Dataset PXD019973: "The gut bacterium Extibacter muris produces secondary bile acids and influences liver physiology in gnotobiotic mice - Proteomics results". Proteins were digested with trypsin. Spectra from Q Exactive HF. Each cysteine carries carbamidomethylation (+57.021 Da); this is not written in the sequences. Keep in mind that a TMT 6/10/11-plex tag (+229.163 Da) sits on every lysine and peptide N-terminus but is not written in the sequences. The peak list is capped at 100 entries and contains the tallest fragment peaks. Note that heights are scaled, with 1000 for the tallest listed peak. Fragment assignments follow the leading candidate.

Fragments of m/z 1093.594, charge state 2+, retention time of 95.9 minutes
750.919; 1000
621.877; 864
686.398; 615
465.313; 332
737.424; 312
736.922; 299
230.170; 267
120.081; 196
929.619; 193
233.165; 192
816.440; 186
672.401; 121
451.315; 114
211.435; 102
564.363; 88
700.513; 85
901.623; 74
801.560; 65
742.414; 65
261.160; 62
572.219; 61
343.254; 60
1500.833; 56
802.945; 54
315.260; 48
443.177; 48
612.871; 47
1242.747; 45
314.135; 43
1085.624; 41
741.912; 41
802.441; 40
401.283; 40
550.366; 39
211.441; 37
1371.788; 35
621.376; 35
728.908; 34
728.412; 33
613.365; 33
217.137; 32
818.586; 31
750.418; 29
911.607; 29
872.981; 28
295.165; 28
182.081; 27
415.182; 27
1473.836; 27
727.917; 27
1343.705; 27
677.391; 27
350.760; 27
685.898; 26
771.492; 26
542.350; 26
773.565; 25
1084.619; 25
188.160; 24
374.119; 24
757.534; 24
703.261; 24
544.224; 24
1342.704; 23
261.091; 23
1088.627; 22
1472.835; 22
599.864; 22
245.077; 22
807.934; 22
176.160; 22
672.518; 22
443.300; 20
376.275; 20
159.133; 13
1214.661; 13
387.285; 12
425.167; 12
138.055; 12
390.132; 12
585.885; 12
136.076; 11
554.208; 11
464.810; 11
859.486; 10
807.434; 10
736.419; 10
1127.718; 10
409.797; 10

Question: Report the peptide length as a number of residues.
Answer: 14 residues in total.

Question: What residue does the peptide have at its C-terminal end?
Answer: Tyrosine (Y)

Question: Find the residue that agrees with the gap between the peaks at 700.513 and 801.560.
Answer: For a gap of 101.047, the match is threonine (T), with residue mass 101.048.

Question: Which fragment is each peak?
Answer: 750.919 -> b9^2+; 621.877 -> b7^2+; 686.398 -> b8^2+; 230.170 -> whole tag; 120.081 -> Imm-F; 929.619 -> b4; 233.165 -> int. LF-CO; 816.440 -> b10^2+; 700.513 -> b2; 901.623 -> a4; 801.560 -> b3; 742.414 -> b9-H2O^2+ isotope; 261.160 -> int. LF; 572.219 -> int. PTDEE; 343.254 -> b1; 1500.833 -> b9; 315.260 -> a1; 443.177 -> int. PTDE; 612.871 -> b7-H2O^2+; 1242.747 -> b7; 314.135 -> int. PTD; 741.912 -> b9-H2O^2+; 1371.788 -> b8; 613.365 -> b7-NH3^2+; 911.607 -> b4-H2O; 872.981 -> b11^2+; 295.165 -> y2; 182.081 -> y1; 1473.836 -> a9 isotope; 677.391 -> b8-H2O^2+; 773.565 -> a3; 374.119 -> int. DEE; 703.261 -> int. PTDEEM; 261.091 -> int. EM; 1472.835 -> a9; 245.077 -> int. DE; 807.934 -> b10-NH3^2+; 672.518 -> a2; 390.132 -> int. EEM; 136.076 -> Imm-Y; 807.434 -> b10-H2O^2+; 1127.718 -> b6

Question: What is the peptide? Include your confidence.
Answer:
* LKTQPTDEEMLFIY, 99%

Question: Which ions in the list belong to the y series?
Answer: y1 and y2.

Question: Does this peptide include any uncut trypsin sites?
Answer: Missed cleavages: 1; C-terminal to K2.

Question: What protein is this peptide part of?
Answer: Acyl-CoA-binding protein (Dbi, P31786), residues 16 to 29.

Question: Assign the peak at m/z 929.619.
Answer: m/z 929.619, ion b4, the first 4 residues (LKTQ), charge 1+.